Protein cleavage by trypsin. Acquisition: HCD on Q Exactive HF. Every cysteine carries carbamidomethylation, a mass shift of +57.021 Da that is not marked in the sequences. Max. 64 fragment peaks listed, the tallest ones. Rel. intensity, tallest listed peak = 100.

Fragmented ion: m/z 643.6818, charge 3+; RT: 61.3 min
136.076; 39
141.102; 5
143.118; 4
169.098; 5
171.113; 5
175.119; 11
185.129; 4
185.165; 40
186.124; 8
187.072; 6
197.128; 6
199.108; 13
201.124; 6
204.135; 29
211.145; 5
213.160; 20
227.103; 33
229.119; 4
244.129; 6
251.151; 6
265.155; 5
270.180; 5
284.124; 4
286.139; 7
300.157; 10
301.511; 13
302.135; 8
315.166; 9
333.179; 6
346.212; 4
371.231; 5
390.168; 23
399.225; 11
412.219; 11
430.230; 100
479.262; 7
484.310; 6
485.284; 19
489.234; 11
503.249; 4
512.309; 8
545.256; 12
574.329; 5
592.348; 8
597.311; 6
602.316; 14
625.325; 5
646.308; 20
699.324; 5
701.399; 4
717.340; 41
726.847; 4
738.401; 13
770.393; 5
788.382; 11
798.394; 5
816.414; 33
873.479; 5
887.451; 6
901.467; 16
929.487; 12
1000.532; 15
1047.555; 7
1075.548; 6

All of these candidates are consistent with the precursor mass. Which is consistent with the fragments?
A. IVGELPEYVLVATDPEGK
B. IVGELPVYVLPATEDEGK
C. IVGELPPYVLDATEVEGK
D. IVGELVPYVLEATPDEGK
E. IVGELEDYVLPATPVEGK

Answer: A (IVGELPEYVLVATDPEGK).

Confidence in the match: 0.99
Peak labels: y(2) (204.135), y(3) (333.179), y(4) (430.230), y(5) (545.256), y(6) (646.308), y(7) (717.340), y(8) (816.414), y(9) (929.487), b(2) (213.160), b(3) (270.180), b(4) (399.225), b(5) (512.309), b(7) (738.401), b(8) (901.467), b(9) (1000.532), y(2)-H2O (186.124), y(3)-H2O (315.166), y(4)-H2O (412.219), y(7)-H2O (699.324), y(8)-H2O (798.394), a(2) (185.165), a(4) (371.231), a(5) (484.310), internal-VA-CO (143.118), internal-VA (171.113), internal-GE (187.072), internal-PE-CO (199.108), internal-LP (211.145), internal-PE (227.103), internal-PEG (284.124), internal-VGE (286.139), internal-GEL (300.157), internal-PEY (390.168), internal-PEYV (489.234), internal-LPEY (503.249), internal-PEYVL (602.316), Imm-Y (136.076)